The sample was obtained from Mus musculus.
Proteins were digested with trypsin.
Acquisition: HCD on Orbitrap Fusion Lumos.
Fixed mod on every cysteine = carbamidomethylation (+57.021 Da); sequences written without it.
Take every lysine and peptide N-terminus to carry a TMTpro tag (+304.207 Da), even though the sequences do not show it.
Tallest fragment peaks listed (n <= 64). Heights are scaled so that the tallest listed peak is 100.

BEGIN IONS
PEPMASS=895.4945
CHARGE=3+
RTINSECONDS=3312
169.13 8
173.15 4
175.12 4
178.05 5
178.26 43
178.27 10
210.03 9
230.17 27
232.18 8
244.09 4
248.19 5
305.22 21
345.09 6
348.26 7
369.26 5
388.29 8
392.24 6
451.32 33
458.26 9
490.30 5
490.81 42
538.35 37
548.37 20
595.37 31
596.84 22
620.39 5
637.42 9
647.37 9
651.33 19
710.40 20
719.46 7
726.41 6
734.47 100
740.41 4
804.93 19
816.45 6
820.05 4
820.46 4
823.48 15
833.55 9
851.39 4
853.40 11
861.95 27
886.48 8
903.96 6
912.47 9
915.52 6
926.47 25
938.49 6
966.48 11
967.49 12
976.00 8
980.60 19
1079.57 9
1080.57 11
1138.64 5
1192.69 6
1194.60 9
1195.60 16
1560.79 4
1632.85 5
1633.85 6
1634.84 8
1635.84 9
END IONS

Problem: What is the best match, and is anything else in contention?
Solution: KQDPDTWENEVPVSK
Certainty: confident

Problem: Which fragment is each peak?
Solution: int QD = 244.09; whole tag = 305.22; b1²⁺ = 369.26; y1 = 451.32; b3²⁺ = 490.81; y2 = 538.35; b5²⁺ = 596.84; y3-NH3 = 620.39; y3 = 637.42; b6²⁺ = 647.37; y4 = 734.47; b7²⁺ = 740.41; b8²⁺ = 804.93; y5 = 833.55; b9²⁺ = 861.95; b10²⁺ = 926.47; b11-NH3²⁺ = 967.49; b11²⁺ = 976.00; b3 = 980.60; b5 = 1192.69

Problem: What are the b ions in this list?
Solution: b1, b3, b5, b6, b7, b8, b9, b10 and b11.

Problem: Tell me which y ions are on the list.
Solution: y1, y2, y3, y4 and y5.

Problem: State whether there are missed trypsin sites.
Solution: 1, on the C-terminal side of K1.